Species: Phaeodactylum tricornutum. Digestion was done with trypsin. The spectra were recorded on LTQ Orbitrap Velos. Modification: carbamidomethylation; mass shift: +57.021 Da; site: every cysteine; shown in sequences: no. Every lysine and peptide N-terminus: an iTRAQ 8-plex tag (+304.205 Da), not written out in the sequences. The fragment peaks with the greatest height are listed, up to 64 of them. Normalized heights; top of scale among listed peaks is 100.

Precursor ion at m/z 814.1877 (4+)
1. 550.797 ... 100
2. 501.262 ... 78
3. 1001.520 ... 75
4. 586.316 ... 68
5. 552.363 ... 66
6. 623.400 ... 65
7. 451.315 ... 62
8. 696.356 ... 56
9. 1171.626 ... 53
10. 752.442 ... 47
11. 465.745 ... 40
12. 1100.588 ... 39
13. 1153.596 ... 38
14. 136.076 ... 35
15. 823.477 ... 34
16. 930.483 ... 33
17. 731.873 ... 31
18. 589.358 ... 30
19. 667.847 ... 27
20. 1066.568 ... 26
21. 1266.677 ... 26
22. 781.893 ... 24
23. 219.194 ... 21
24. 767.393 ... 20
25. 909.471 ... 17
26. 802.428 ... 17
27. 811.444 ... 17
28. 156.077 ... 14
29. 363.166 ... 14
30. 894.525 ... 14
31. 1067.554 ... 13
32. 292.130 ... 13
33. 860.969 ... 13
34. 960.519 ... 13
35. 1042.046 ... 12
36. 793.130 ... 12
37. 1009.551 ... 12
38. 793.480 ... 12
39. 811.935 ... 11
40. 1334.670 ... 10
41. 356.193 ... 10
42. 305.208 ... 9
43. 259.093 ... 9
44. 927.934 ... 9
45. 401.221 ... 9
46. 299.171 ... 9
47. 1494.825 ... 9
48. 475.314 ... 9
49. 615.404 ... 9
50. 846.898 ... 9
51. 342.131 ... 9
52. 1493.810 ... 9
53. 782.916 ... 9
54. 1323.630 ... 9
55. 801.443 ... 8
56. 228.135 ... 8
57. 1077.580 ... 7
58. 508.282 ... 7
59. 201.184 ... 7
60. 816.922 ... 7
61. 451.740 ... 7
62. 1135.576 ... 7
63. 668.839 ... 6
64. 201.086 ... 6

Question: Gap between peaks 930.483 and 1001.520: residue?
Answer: The distance between the peaks is 71.037, which fits the residue mass of alanine (A), 71.037.

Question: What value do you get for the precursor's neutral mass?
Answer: With 1.00728 as the proton mass, (m/z − 1.00728) × 4 = 3252.722 Da.

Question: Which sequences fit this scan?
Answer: GINPDEAVAYGAAVQGGILSGDAAEATK
Match probability: 99%

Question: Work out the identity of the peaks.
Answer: 136.08 imm(Y) | 201.09 internal EA | 228.14 internal IN | 292.13 internal AYG | 299.17 internal AVQ | 342.13 internal PDE | 356.19 internal AVQG | 363.17 internal AYGA | 451.32 y1 | 475.31 b2 | 552.36 y2 | 589.36 b3 | 623.40 y3 | 752.44 y4 | 801.44 b5 | 802.43 y14-H2O++ | 811.44 y14++ | 823.48 y5 | 860.97 y15++ | 894.53 y6 | 930.48 b6 | 960.52 y18++ | 1001.52 b7 | 1009.55 y7 | 1042.05 y19++ | 1066.57 y8 | 1077.58 y20++ | 1100.59 b8 | 1135.58 y9-H2O | 1153.60 y9 | 1171.63 b9 | 1266.68 y10 | 1334.67 b10 | 1493.81 y13 | 1494.83 y13 iso1

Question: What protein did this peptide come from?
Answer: Heat shock protein 70 (Hsp70_2, B7G3Y2), residues 452 to 479.

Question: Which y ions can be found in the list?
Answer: y1, y2, y3, y4, y5, y6, y7, y8, y9, y10, y13, y14, y15, y18, y19 and y20.